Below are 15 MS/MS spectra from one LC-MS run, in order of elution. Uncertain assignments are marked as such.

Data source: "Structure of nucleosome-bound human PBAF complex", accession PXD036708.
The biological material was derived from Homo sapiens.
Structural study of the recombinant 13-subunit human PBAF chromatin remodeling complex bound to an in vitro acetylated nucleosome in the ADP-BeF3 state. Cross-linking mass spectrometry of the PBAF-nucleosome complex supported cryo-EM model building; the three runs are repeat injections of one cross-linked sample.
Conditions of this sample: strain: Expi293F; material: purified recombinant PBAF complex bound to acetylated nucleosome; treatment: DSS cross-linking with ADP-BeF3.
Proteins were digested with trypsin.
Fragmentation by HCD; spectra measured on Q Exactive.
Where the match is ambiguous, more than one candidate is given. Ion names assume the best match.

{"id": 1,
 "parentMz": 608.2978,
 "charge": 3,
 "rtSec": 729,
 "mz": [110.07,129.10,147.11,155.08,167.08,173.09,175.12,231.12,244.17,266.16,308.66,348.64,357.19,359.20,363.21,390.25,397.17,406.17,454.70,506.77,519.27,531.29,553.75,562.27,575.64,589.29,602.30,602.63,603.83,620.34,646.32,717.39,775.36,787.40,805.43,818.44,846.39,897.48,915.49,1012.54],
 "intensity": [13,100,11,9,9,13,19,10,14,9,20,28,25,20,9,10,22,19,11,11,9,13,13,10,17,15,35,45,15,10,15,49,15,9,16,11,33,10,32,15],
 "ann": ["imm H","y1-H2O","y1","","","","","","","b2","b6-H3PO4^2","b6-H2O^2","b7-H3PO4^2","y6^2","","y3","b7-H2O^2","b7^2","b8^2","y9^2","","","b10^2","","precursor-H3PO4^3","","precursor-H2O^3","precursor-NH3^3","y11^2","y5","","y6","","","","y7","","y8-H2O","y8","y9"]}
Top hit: KHSPS[+79.9663]PPPPTPTESRK
Confidence: possible
Lower-ranked matches: KHS[+79.9663]PSPPPPTPTESRK [possible]

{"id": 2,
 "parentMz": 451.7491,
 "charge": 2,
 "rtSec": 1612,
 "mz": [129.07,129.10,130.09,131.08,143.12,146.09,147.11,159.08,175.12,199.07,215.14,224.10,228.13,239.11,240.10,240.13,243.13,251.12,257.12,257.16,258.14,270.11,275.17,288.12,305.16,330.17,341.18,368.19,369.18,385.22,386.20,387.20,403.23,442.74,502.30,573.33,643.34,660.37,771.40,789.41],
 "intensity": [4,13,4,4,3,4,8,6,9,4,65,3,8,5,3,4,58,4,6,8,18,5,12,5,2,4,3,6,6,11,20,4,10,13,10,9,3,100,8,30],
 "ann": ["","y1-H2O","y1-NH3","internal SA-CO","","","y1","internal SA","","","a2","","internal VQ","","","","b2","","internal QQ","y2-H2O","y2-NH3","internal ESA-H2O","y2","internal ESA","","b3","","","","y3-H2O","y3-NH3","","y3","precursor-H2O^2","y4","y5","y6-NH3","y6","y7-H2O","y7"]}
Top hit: IESAVQQK
Confidence: confident

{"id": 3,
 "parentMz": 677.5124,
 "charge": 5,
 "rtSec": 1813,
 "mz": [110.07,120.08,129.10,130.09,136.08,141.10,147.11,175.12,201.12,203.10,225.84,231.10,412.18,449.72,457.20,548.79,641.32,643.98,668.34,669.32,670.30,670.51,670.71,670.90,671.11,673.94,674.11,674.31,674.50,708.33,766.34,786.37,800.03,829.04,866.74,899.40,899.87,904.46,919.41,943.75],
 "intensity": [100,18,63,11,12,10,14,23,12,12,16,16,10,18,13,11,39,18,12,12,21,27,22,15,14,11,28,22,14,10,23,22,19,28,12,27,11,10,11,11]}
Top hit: unknown

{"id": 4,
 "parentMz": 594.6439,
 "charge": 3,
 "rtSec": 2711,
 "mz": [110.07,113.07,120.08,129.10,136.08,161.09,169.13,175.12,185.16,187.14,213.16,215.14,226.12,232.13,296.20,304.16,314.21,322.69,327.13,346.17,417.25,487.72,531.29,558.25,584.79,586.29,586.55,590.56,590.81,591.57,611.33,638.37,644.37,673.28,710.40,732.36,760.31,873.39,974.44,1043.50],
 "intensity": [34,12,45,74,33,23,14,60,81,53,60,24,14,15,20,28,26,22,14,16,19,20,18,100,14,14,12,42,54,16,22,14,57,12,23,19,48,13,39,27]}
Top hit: no confident match

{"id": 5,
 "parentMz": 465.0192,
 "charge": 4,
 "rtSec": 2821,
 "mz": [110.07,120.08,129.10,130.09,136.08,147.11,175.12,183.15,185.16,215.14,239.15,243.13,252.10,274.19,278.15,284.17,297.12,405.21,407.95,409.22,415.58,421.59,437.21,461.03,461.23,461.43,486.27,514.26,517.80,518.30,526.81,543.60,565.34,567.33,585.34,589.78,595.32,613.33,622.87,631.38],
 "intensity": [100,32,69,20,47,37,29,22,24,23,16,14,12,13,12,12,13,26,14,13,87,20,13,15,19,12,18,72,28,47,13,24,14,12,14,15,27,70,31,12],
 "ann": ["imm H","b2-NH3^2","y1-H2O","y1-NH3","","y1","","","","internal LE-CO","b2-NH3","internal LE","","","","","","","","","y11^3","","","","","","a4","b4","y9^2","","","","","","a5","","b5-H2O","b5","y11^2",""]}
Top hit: VREEVPLELVE[-18.0106]AHVKK
Confidence: unlikely
Lower-ranked matches: VREEVPLE[-18.0106]LVEAHVKK [unlikely]

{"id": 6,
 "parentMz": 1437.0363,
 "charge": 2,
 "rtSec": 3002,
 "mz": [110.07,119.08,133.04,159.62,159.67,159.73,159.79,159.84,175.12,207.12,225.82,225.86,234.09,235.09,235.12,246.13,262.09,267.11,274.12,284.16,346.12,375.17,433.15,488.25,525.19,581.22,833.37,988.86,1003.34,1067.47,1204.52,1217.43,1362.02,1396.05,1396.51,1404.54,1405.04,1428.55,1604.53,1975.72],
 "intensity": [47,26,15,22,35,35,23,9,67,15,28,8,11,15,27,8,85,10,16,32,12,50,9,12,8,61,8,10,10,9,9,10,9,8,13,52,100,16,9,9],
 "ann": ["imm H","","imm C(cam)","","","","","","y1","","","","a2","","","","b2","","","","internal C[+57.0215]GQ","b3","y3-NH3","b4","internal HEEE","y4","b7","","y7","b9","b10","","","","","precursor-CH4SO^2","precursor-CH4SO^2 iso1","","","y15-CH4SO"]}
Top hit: TC[+57.0215]IIC[+57.0215]GQPHHEEEM[+15.9949]MFC[+57.0215]DMC[+57.0215]DR picked at isotope +1
Confidence: possible
Lower-ranked matches: TC[+57.0215]IIC[+57.0215]GQPHHEEEMM[+15.9949]FC[+57.0215]DMC[+57.0215]DR picked at isotope +1 [possible]

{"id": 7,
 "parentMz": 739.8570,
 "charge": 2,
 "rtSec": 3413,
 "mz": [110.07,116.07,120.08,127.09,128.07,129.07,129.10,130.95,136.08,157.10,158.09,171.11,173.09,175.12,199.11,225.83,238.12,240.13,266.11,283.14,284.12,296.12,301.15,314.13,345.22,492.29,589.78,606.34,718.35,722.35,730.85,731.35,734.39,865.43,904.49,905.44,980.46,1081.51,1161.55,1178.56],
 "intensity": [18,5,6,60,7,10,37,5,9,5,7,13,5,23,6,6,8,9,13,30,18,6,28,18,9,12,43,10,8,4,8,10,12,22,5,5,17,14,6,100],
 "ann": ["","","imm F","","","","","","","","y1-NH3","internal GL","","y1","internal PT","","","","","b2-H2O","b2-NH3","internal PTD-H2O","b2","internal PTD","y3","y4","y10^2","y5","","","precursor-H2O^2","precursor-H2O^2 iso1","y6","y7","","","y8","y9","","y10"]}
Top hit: [+43.0058]-EKPTDMQNFGLR
Confidence: possible
Lower-ranked matches: EK[+43.0058]PTDMQNFGLR [possible]

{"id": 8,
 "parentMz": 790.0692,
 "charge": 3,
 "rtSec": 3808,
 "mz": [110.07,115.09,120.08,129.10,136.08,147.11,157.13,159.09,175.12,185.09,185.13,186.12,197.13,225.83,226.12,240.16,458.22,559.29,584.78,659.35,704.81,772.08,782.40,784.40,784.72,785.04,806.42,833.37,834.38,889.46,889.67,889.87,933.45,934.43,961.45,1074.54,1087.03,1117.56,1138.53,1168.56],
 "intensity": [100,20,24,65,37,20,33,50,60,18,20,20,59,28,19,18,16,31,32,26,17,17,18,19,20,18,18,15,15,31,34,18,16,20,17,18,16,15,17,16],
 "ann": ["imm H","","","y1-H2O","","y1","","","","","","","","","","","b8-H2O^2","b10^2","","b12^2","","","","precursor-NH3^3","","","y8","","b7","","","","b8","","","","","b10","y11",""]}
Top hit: RHEN[-17.0265]NLSVLAISNMEASSTLAK
Confidence: unlikely
Lower-ranked matches: RHENN[-17.0265]LSVLAISNMEASSTLAK [unlikely]

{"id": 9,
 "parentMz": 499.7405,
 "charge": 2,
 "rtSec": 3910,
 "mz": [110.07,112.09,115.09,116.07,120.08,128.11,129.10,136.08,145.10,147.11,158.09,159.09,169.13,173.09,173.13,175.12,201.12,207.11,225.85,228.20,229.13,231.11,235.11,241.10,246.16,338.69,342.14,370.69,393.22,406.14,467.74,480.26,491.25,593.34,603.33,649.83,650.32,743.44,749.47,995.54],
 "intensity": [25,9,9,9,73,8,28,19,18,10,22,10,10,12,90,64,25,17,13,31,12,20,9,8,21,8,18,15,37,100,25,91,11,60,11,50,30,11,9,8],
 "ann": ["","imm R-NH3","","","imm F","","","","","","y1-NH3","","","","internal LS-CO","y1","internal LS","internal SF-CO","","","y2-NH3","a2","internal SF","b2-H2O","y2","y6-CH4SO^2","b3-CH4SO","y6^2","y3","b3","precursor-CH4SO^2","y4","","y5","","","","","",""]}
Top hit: [-18.0106]-EFM[+15.9949]LSFAR
Confidence: likely

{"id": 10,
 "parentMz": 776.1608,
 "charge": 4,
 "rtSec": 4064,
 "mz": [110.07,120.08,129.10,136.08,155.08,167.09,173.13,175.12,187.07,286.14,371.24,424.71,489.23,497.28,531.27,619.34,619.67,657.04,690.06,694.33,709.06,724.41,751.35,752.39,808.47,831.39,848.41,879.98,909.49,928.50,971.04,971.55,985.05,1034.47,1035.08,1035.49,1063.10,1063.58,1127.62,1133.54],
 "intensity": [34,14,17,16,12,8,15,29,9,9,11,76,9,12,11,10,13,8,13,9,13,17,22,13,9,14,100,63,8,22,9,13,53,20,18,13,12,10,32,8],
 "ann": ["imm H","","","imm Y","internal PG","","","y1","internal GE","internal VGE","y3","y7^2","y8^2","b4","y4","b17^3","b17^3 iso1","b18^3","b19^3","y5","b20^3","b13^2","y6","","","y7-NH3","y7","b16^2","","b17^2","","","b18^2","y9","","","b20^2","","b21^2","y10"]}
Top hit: RKPDGTTTLGLLH[+57.0215]PVDPIVGEPGYC[+57.0215]PVR
Confidence: unlikely
Lower-ranked matches: RK[+57.0215]PDGTTTLGLLHPVDPIVGEPGYC[+57.0215]PVR [unlikely]

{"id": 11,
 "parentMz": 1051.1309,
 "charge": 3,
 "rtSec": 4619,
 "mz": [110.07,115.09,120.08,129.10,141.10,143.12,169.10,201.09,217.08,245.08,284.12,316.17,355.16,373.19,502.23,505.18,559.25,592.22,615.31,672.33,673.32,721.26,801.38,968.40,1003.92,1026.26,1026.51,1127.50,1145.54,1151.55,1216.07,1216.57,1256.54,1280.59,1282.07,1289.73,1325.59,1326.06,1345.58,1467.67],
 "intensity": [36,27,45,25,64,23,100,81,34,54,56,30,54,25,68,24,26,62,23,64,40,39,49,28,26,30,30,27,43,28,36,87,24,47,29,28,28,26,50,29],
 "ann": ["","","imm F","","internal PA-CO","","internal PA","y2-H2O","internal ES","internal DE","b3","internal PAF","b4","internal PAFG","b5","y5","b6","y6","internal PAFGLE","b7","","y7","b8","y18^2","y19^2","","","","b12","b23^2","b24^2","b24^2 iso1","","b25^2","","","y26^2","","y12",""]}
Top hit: ADPAFGLESSGIAGTTSDEPERIEESGNDEA
Confidence: probable

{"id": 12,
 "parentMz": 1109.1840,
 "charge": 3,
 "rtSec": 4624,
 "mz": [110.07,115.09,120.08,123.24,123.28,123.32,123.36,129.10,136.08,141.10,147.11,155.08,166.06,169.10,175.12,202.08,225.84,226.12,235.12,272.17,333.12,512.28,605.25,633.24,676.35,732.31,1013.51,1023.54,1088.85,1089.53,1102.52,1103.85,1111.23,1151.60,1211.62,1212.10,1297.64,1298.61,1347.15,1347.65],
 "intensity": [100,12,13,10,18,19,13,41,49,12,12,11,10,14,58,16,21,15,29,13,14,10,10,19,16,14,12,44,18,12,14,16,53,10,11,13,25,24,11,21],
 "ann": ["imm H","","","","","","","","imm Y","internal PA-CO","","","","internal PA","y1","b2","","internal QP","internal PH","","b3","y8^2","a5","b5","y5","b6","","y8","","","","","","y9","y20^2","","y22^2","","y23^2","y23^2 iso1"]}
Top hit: NSMYHVGDYVYVEPAEANLQPHIVC[+57.0215]IER plus a sodium ion in place of a proton (+21.982 Da), site not determined
Confidence: possible

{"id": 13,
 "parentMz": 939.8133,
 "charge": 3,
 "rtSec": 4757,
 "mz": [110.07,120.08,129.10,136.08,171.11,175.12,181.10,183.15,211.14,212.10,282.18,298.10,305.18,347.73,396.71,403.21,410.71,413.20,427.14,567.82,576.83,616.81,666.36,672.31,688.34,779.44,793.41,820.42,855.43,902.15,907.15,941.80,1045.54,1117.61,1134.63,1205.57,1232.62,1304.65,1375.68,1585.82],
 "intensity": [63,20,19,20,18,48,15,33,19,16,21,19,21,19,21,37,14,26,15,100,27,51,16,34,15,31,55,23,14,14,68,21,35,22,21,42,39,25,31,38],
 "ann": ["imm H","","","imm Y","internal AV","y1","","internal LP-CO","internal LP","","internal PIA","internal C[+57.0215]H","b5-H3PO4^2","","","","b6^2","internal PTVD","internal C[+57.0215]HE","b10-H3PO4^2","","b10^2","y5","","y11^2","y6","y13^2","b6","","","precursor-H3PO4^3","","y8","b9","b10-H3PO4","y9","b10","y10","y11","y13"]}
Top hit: RRLS[+79.9663]NLPTVDPIAVC[+57.0215]HELYNTIR
Confidence: probable

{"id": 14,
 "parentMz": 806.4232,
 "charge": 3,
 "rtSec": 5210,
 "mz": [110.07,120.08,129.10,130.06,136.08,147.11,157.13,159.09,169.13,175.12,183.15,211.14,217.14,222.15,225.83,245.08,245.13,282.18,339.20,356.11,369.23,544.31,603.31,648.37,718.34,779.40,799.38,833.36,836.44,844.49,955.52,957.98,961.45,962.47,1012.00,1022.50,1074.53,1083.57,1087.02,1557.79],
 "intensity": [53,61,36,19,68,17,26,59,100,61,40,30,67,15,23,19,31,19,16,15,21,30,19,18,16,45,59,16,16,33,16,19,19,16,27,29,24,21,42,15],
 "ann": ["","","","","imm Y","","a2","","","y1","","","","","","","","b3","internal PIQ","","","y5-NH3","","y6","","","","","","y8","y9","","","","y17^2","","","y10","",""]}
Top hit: AIPLPIQM[+15.9949]YYQQQ[-17.0265]PVSTSVVR
Confidence: unlikely
Lower-ranked matches: AIPLPIQM[+15.9949]YYQQ[-17.0265]QPVSTSVVR [unlikely]; AIPLPIQ[-17.0265]M[+15.9949]YYQQQPVSTSVVR [unlikely]

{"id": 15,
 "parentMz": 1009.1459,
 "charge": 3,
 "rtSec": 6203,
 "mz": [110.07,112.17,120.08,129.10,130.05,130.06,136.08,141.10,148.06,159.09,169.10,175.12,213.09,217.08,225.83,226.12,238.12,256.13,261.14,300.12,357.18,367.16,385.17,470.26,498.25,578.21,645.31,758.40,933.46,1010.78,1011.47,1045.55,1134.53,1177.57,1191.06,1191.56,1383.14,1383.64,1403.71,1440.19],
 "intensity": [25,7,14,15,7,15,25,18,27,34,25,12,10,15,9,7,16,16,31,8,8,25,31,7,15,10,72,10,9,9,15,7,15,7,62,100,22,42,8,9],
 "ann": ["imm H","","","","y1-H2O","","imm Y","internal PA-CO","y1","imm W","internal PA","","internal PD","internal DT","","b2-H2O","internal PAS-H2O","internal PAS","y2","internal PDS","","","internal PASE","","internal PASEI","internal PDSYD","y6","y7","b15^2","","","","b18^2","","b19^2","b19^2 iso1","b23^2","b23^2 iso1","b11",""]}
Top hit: DKQVLLHWGYYPDSYDTWIPASEIE
Confidence: probable